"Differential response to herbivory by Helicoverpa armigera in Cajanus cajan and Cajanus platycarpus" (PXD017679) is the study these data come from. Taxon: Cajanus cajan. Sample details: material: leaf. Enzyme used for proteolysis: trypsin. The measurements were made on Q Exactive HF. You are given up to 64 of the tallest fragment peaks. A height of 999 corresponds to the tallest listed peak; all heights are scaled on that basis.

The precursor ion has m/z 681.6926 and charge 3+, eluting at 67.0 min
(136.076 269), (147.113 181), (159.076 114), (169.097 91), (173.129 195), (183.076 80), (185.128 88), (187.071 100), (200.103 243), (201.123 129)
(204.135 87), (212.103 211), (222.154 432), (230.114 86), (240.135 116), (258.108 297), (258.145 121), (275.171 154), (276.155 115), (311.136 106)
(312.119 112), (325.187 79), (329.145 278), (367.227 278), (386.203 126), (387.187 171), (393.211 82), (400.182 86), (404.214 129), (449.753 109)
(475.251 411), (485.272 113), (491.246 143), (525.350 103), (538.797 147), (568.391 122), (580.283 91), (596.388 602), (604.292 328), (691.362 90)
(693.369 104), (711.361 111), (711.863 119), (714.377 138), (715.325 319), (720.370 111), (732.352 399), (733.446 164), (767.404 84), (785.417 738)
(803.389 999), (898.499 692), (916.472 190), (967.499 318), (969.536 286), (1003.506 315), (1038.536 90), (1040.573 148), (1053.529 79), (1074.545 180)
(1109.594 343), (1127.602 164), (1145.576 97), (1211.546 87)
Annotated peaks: [(147.113, "y1 +K"), (276.155, "y2 +E"), (404.214, "y3 +Q"), (475.251, "y4 +A"), (604.292, "y5 +E"), (732.352, "y6 +Q"), (803.389, "y7 +A"), (916.472, "y8 +L"), (1003.506, "y9 +S"), (1074.545, "y10 +A"), (1145.576, "y11 +A"), (714.377, "b6"), (785.417, "b7 +A"), (393.211, "b7²⁺"), (898.499, "b8 +L"), (449.753, "b8²⁺"), (969.536, "b9 +A"), (485.272, "b9²⁺"), (1040.573, "b10 +A"), (1127.602, "b11 +S"), (258.145, "y2-H2O"), (386.203, "y3-H2O"), (387.187, "y3-NH3"), (715.325, "y6-NH3"), (767.404, "b7-H2O"), (1109.594, "b11-H2O"), (159.076, "int AS"), (173.129, "int LS-CO"), (185.128, "int AL"), (200.103, "int AQ"), (201.123, "int LS"), (212.103, "int AAS-H2O"), (230.114, "int AAS"), (258.108, "int QE"), (311.136, "int QEA-H2O"), (329.145, "int QEA"), (400.182, "int AQEA")]
Best candidate: KLSQQEALAASLAQEAQEK, secure, 99%
Modifications: none; Formula: C86H147N25O32; Precursor error: -4.1 ppm; Matched intensity: 67%; From protein: NAD(P)-binding domain-containing protein (KK1_033192, A0A151RRZ0); Position in protein: 363-381; Species: Cajanus cajan; Observed mass: 2042.056 Da